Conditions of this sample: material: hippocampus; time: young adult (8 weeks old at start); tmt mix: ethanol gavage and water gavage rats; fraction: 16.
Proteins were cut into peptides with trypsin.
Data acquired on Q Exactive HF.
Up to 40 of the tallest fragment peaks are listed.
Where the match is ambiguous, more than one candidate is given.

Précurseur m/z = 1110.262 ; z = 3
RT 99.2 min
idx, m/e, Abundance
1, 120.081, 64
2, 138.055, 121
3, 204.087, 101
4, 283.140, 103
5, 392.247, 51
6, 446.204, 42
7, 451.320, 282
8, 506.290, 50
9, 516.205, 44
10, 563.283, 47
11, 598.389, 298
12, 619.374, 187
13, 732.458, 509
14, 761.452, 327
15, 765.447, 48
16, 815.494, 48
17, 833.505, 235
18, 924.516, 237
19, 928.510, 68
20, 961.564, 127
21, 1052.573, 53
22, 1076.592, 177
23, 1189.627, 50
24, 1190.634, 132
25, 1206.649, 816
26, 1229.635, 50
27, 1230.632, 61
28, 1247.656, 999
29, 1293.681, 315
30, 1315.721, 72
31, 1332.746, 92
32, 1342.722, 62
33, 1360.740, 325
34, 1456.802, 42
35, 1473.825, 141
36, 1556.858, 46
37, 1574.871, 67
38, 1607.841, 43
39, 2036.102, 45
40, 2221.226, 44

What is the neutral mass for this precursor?
Applying (m/z − 1.00728) × 3 yields 3327.764 Da.

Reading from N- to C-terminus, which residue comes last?
Lysine, symbol K.

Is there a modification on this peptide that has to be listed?
Yes, it has a TMTpro tag on the N-terminus and a TMTpro tag on K24.

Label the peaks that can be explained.
451.320 (y1 +K(tmtpro)); 598.389 (y2 +F); 761.452 (y3 +Y); 924.516 (y4 +Y); 1052.573 (y5 +Q); 1206.649 (y7 +PG); 1293.681 (y8 +S); 1607.841 (y11 +SNL); 392.247 (b1 +(tmtpro)-S); 506.290 (b2 +N); 619.374 (b3 +L); 732.458 (b4 +L); 833.505 (b5 +T); 961.564 (b6 +Q); 1076.592 (b7 +D); 1190.634 (b8 +N); 1247.656 (b9 +G); 1360.740 (b10 +I); 1473.825 (b11 +L); 1574.871 (b12 +T); 2036.102 (b16); 1189.627 (y7-NH3); 815.494 (b5-H2O); 1229.635 (b9-H2O); 1230.632 (b9-NH3); 1342.722 (b10-H2O); 1456.802 (b11-NH3); 1556.858 (b12-H2O); 1332.746 (a10); 283.140 (int(PGQ)); 446.204 (int(PGQY)); 120.081 (immonium F)

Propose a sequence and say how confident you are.
(tmtpro)-SNLLTQDNGILTFSNLSPGQYYFK(tmtpro) (confidence 99%)

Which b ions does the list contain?
b1, b2, b3, b4, b5, b6, b7, b8, b9, b10, b11, b12 and b16.

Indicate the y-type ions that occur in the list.
y1, y2, y3, y4, y5, y7, y8 and y11.

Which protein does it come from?
Nodal modulator 1 (Nomo1, D3ZSA9), residues 896 to 919.